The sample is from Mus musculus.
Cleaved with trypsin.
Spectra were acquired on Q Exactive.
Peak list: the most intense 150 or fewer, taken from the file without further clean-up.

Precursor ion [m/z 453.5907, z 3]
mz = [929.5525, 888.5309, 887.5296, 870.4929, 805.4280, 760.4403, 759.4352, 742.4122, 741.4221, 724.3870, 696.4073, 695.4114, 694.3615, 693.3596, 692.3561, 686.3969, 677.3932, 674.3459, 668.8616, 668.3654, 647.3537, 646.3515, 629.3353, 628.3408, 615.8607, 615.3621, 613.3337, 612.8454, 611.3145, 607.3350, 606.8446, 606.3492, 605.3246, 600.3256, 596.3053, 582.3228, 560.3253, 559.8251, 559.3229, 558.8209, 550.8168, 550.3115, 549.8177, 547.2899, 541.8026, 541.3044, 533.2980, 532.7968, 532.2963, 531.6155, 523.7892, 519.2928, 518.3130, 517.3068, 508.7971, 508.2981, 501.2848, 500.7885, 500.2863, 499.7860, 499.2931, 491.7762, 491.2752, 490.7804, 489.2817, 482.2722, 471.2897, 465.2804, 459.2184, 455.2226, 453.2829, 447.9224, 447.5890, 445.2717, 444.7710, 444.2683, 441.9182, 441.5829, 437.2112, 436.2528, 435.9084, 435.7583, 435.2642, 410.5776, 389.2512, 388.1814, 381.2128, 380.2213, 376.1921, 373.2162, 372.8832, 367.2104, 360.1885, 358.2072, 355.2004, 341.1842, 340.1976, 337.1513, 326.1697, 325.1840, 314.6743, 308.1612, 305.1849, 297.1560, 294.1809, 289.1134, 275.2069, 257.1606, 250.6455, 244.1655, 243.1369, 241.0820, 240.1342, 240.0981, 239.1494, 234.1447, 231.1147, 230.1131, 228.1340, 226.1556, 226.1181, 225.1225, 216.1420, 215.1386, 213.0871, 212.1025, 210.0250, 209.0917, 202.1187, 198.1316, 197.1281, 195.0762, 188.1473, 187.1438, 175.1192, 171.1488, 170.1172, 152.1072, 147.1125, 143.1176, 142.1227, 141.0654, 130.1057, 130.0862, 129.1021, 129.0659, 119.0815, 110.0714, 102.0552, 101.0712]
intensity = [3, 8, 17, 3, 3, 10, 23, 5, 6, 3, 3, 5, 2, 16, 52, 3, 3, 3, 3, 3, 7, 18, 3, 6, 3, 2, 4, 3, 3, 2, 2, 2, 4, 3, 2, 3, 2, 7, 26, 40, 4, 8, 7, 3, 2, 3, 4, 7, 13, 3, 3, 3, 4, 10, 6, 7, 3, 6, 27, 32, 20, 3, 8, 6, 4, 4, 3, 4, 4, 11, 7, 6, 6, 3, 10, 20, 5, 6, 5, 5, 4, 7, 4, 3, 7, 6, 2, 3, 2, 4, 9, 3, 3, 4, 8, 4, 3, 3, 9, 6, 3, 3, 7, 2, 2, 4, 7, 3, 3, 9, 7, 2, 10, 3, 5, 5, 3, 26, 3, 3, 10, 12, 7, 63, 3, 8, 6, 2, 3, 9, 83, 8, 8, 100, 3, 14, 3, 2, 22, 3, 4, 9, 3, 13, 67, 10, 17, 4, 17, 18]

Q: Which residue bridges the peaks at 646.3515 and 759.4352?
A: Spacing 113.0837 -> leucine or isoleucine (L/I), residue mass 113.0841.

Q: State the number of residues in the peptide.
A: 11 residues long.

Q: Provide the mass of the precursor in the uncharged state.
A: Subtract 1.00728 from the m/z and multiply the result by 3: 1357.750 Da.

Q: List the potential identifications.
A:
  ELTQKLEQNKK (prob. 99%)

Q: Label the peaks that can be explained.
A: 147.11 y1 | 275.21 y2 | 389.25 y3 | 517.31 y4 | 646.35 y5 | 759.44 y6 | 380.22 y6 2+ | 887.53 y7 | 444.27 y7 2+ | 508.30 y8 2+ | 558.82 y9 2+ | 372.88 y9 3+ | 615.36 y10 2+ | 410.58 y10 3+ | 243.14 b2 | 129.10 y1-H2O | 130.09 y1-NH3 | 250.65 y4-NH3 2+ | 628.34 y5-H2O | 314.67 y5-H2O 2+ | 741.42 y6-H2O | 742.41 y6-NH3 | 435.26 y7-H2O 2+ | 435.76 y7-NH3 2+ | 499.29 y8-H2O 2+ | 499.79 y8-NH3 2+ | 549.82 y9-H2O 2+ | 550.31 y9-NH3 2+ | 225.12 b2-H2O | 326.17 b3-H2O | 582.32 b5-H2O | 695.41 b6-H2O | 102.06 a1 | 215.14 a2 | 447.59 parent-H2O 3+ | 340.20 internal TQK-H2O | 358.21 internal TQK | 471.29 internal LTQK | 101.07 Q immonium | 130.11 y1-H2O iso1 | 216.14 a2 iso1 | 373.22 y9 3+ iso1 | 444.77 y7 2+ iso1 | 445.27 y7 2+ iso2 | 447.92 parent-H2O 3+ iso1 | 500.29 y8-NH3 2+ iso1 | 500.79 y8-NH3 2+ iso2 | 508.80 y8 2+ iso1 | 518.31 y4 iso1 | 550.82 y9-NH3 2+ iso1 | 559.32 y9 2+ iso1 | 559.83 y9 2+ iso2 | 560.33 y9 2+ iso3 | 615.86 y10 2+ iso1 | 647.35 y5 iso1 | 760.44 y6 iso1 | 888.53 y7 iso1